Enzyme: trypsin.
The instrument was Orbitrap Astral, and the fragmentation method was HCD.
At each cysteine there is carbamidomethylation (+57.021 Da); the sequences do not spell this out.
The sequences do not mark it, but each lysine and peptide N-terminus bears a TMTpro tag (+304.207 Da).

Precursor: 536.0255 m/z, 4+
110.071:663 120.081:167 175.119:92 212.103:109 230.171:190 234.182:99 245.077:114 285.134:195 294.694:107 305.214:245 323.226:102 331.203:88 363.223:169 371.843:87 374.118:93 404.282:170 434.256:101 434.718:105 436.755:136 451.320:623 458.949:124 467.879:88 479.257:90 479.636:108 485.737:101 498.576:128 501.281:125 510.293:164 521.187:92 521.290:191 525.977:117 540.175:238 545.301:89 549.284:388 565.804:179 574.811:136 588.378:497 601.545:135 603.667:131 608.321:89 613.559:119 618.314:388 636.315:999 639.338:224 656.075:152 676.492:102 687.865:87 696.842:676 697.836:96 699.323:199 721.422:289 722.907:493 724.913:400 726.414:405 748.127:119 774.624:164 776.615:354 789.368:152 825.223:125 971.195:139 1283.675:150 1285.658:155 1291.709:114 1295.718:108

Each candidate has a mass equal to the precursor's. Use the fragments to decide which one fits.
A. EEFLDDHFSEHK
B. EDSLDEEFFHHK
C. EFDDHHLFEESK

Choice B (EDSLDEEFFHHK). Matched b and y ions per candidate: 4 for A, 12 for B and 2 for C.

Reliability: confident
Fragment ions:
451.32 → y1 +K
588.38 → y2 +H
294.69 → y2^2
363.22 → y3^2 +H
436.76 → y4^2 +F
510.29 → y5^2 +F
574.81 → y6^2 +E
639.34 → y7^2 +E
696.84 → y8^2 +D
434.26 → b1 +E
549.28 → b2 +D
636.32 → b3 +S
565.80 → y6-18^2
521.29 → a2
608.32 → a3
245.08 → internal-DE
285.13 → internal-FH
374.12 → internal-DEE
521.19 → internal-DEEF
110.07 → immonium H
120.08 → immonium F
305.21 → intact tag